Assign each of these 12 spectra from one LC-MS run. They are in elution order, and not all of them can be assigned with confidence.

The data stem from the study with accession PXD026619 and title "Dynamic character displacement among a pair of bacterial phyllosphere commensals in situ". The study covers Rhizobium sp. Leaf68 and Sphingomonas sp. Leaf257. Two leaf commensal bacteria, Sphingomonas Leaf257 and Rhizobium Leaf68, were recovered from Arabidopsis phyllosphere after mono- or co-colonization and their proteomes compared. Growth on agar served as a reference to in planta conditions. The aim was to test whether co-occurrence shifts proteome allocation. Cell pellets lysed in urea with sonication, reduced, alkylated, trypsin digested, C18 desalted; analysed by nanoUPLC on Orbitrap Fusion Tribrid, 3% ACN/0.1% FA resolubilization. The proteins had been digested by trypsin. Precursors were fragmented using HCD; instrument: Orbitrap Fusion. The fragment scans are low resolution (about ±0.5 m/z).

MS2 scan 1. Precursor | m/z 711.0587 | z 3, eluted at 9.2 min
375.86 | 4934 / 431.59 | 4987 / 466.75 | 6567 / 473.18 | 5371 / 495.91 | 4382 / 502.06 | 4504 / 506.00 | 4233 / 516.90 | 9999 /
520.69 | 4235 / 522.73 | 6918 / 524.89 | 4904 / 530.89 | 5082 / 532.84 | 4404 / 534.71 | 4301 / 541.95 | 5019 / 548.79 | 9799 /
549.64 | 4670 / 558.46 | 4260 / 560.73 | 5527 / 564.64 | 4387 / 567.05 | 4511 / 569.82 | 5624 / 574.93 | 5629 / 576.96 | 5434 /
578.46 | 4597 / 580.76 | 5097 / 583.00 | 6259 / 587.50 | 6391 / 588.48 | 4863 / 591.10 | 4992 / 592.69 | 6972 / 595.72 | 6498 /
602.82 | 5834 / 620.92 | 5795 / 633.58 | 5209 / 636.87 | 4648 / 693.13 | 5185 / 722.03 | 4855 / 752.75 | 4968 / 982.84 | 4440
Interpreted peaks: none
Peptide matches: unknown

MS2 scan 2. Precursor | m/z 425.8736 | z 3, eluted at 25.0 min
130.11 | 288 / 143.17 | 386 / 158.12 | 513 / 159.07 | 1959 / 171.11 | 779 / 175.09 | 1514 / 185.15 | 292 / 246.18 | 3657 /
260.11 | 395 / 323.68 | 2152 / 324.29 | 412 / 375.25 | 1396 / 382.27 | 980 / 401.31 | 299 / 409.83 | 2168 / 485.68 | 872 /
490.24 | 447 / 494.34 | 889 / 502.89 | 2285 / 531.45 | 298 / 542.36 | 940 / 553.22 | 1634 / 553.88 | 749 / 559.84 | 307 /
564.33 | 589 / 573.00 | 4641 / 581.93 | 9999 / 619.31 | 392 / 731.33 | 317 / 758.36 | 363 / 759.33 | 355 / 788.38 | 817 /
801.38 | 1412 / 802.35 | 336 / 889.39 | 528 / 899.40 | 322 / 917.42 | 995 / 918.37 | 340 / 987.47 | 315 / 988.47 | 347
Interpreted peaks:
  175.09 y1
  246.18 y2
  375.25 y3
  490.24 y4
  323.68 y5 2+
  409.83 y7 2+
  502.89 y8 2+
  553.22 y9 2+
  581.93 y10 2+
  171.11 b2
  158.12 y1-NH3
  801.38 y7-NH3
  987.47 y8-NH3
  573.00 y10-H2O 2+
  542.36 b10-H2O 2+
  143.17 a2
  159.07 Imm-W
  802.35 y7-NH3 isotope
Peptide matches: {"IGTWGDRDEAR": "confident, 99%"}

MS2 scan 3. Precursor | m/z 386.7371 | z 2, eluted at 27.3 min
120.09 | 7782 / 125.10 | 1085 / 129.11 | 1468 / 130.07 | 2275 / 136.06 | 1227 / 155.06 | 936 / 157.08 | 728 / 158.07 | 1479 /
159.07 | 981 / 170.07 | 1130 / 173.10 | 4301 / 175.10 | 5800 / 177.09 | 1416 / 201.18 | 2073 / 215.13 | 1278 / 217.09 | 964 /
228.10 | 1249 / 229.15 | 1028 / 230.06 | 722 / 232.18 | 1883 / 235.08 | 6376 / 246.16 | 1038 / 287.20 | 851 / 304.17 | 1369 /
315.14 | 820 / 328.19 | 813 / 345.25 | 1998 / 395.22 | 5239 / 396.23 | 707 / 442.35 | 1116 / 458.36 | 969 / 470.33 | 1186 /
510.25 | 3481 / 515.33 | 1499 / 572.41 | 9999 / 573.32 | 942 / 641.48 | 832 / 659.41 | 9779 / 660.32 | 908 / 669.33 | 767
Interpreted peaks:
  175.10 y1
  246.16 y2
  345.25 y3
  458.36 y4
  515.33 y5
  572.41 y6
  659.41 y7
  201.18 b2
  315.14 b4
  157.08 y1-H2O
  158.07 y1-NH3
  228.10 y2-H2O
  328.19 y3-NH3
  173.10 a2
  573.32 y6 isotope
  660.32 y7 isotope
Peptide matches: {"LSGGLVAR": "confident, 99%"}

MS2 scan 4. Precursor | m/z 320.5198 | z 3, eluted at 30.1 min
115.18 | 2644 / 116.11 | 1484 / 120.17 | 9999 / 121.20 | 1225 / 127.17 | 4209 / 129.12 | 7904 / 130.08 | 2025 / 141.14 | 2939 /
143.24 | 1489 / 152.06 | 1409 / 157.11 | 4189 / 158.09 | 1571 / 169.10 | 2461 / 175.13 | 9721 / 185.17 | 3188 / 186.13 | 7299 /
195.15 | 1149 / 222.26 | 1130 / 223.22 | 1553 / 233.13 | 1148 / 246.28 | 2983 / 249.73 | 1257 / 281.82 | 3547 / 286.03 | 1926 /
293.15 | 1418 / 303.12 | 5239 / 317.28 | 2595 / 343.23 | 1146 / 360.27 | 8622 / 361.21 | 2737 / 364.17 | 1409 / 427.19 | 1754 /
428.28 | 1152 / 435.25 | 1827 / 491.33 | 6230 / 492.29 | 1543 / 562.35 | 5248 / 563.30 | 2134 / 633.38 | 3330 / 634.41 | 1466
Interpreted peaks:
  175.13 y1
  303.12 y2
  360.27 y3
  491.33 y4
  246.28 y4 2+
  562.35 y5
  281.82 y5 2+
  633.38 y6
  317.28 y6 2+
  157.11 y1-H2O
  343.23 y3-NH3
  186.13 a2
  361.21 y3 isotope
  492.29 y4 isotope
  563.30 y5 isotope
  634.41 y6 isotope
Peptide matches: {"NVLAAMGKR": "probable, 95%"}

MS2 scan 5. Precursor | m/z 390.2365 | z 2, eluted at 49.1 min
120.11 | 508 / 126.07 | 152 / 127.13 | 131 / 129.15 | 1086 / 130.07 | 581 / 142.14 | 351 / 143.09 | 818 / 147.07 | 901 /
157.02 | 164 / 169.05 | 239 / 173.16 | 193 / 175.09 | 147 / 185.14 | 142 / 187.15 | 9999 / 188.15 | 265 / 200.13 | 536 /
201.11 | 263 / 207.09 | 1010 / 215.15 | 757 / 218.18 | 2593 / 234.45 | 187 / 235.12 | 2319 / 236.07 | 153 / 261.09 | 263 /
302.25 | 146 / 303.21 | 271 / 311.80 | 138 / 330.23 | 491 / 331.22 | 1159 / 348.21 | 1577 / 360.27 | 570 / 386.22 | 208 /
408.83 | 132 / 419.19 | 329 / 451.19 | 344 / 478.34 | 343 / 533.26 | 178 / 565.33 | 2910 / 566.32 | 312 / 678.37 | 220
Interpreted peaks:
  147.07 y1
  218.18 y2
  331.22 y3
  478.34 y4
  565.33 y5
  678.37 y6
  215.15 b2
  129.15 y1-H2O
  200.13 y2-H2O
  187.15 a2
  120.11 Imm-F
  566.32 y5 isotope
Peptide matches: {"TLSFIAK": "probable, 95%"}

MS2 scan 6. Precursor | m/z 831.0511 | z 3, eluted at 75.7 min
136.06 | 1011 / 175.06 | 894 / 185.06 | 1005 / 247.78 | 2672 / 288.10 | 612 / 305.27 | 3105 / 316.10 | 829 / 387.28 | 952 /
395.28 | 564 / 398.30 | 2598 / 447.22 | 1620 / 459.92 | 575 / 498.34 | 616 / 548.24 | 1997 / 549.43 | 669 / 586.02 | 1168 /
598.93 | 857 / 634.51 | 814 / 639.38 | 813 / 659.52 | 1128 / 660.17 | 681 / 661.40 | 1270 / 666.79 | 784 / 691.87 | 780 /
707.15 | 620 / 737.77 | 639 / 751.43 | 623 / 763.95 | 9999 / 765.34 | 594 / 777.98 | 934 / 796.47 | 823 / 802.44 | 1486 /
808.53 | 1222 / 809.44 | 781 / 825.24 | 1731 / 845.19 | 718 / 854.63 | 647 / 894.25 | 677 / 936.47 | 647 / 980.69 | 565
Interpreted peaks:
  175.06 y1
  247.78 y3 2+
  305.27 y4 2+
  398.30 y6 2+
  586.02 y9 2+
  796.47 y12 2+
  659.52 y15 3+
  763.95 y18 3+
  802.44 y19 3+
  316.10 b3
  387.28 b4
  661.40 b11 2+
  185.06 b2-H2O
  288.10 a3
  825.24 p-H2O 3+
  136.06 Imm-Y
Peptide matches: {"SDLAEIRDEYEFLDADDRYR": "probable, 90%"}

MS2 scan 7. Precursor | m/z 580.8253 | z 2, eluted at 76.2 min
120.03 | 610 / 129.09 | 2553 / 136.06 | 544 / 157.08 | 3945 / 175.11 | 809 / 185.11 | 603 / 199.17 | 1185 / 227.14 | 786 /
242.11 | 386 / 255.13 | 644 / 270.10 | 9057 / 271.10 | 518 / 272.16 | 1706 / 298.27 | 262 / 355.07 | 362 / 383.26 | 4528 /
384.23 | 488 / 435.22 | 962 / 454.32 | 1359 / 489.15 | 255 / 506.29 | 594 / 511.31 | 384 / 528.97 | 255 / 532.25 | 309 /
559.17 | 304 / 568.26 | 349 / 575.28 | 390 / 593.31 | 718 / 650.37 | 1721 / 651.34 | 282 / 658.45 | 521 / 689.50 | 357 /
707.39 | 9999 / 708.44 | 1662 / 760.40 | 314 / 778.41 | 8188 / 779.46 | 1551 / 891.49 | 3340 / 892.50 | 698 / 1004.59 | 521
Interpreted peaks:
  175.11 y1
  707.39 y6
  778.41 y7
  891.49 y8
  1004.59 y9
  270.10 b2
  383.26 b3
  454.32 b4
  157.08 y1-H2O
  760.40 y7-H2O
  129.09 a1
  242.11 a2
  384.23 b3 isotope
  708.44 y6 isotope
  779.46 y7 isotope
  892.50 y8 isotope
Peptide matches: {"RLLAAAMMQR": "likely, 80%"}

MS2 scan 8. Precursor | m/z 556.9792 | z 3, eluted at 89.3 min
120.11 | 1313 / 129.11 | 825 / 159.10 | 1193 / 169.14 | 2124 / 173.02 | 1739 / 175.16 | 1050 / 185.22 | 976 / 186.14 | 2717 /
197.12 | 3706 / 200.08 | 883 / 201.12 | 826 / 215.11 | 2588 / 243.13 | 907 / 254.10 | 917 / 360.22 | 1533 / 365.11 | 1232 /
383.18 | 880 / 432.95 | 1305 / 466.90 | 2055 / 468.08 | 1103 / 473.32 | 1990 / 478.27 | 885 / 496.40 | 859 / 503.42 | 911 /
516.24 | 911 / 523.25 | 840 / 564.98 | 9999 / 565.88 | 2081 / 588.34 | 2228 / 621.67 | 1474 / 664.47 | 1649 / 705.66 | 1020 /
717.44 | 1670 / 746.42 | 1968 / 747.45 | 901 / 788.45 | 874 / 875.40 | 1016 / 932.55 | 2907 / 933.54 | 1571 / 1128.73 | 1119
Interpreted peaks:
  503.42 y4
  746.42 y6
  932.55 y7
  466.90 y7 2+
  516.24 y8 2+
  1128.73 y9
  564.98 y9 2+
  621.67 y10 2+
  243.13 b2
  129.11 y1-H2O
  523.25 b5-H2O
  360.22 b7-H2O 2+
  215.11 a2
  159.10 Imm-W
  747.45 y6 isotope
  933.54 y7 isotope
Peptide matches: {"ELANIPVWGWTVRK": "confident, 98%"}

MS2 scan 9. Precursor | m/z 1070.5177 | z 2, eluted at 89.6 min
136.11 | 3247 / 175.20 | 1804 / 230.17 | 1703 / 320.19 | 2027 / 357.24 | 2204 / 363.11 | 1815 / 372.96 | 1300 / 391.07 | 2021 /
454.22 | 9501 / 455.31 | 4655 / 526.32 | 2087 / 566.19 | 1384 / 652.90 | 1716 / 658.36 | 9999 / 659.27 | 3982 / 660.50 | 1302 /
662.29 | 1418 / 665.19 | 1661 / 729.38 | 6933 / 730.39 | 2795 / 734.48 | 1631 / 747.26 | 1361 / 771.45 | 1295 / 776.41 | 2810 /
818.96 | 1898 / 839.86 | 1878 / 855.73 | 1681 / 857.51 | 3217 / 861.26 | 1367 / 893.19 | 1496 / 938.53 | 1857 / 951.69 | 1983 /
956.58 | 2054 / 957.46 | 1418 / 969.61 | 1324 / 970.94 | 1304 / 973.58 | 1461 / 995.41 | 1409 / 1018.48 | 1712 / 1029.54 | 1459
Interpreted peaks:
  175.20 y1
  658.36 y5
  729.38 y6
  857.51 y7
  956.58 y8
  320.19 b3
  665.19 b6
  357.24 y3-H2O
  776.41 b7-NH3
  938.53 y8-H2O or b8-H2O
  136.11 Imm-Y
  659.27 y5 isotope
  730.39 y6 isotope
  957.46 y8 isotope
Peptide matches: {"GVYAC(+57.02)NQYIDVQAPWSLR": "probable, 90%"}

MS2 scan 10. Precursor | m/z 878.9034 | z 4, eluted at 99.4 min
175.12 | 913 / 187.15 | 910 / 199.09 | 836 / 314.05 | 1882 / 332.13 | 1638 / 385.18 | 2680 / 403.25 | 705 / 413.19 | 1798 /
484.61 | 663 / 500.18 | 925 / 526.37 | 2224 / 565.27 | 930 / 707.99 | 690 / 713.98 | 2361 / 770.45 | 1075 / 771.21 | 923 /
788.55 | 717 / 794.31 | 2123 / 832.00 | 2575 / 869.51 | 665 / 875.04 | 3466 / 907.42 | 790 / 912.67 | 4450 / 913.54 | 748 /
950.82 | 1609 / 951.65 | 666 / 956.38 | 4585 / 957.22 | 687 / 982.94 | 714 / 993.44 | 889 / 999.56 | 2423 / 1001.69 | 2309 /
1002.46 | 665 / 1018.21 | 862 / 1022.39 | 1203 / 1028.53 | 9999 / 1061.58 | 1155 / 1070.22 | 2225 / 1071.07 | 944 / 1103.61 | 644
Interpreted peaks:
  175.12 y1
  565.27 y4
  526.37 y9 2+
  907.42 y16 2+
  950.82 y17 2+
  1001.69 y18 2+
  1070.22 y19 2+
  770.45 y21 3+
  794.31 y22 3+
  832.00 y23 3+
  912.67 y25 3+
  956.38 y26 3+
  999.56 y27 3+
  1028.53 y28 3+
  332.13 b3
  199.09 b2-H2O
  314.05 b3-H2O
  413.19 b4-H2O
  500.18 b5-H2O
  403.25 a4
  713.98 y12 2+ or y19 3+
Peptide matches: {"ESDVSEMLELAGLHTSGQSDLFDGRTGDQFDR": "confident, 99%"}

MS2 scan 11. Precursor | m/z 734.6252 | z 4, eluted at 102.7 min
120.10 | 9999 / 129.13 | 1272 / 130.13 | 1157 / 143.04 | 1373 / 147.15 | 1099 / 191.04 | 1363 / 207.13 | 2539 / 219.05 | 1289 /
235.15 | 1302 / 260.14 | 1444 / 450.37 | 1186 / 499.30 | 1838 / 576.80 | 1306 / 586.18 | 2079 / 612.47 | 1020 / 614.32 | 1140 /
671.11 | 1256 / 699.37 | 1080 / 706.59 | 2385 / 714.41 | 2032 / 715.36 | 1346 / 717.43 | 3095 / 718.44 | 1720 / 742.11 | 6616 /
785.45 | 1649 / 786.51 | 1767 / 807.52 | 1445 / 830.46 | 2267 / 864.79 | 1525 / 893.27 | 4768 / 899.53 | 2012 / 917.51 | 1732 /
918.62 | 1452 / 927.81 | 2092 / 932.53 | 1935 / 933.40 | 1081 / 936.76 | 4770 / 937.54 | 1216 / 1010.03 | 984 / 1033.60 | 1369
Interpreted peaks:
  147.15 y1
  260.14 y2
  714.41 y6
  785.45 y7
  932.53 y8
  1033.60 y9
  614.32 y11 2+
  671.11 y12 2+
  706.59 y13 2+
  742.11 y14 2+
  807.52 y15 2+
  864.79 y16 2+
  893.27 y17 2+
  936.76 y18 2+
  1010.03 y19 2+
  219.05 b2
  717.43 b7
  830.46 b8
  917.51 b9
  129.13 y1-H2O
  699.37 b7-H2O
  899.53 b9-H2O
  191.04 a2
  120.10 Imm-F
  718.44 b7 isotope
  933.40 y8 isotope
Peptide matches: {"SMLKDAALSFSGNMAALGHTFAPDEILK": "confident, 99%"}

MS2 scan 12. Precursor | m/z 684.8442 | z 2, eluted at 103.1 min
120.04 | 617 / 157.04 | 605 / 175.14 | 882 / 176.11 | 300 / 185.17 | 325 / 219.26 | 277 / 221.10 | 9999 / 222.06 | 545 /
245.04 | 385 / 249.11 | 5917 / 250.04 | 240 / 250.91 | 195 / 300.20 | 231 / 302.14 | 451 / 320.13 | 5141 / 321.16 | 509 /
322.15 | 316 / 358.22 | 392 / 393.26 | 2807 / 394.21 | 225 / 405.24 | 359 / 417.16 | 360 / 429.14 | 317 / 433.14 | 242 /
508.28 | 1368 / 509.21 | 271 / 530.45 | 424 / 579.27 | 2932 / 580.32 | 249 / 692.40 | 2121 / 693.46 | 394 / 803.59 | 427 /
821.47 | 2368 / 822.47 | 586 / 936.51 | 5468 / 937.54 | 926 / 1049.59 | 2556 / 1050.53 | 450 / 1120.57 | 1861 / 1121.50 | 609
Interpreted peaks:
  175.14 y1
  936.51 y8
  1049.59 y9
  1120.57 y10
  249.11 b2
  320.13 b3
  433.14 b4
  530.45 b5
  157.04 y1-H2O
  821.47 y7-H2O
  302.14 b3-H2O
  221.10 a2
  120.04 Imm-F
  937.54 y8 isotope
  1050.53 y9 isotope
  1121.50 y10 isotope
Peptide matches: {"TM(+15.99)AIPSFTVETR": "probable, 85%"}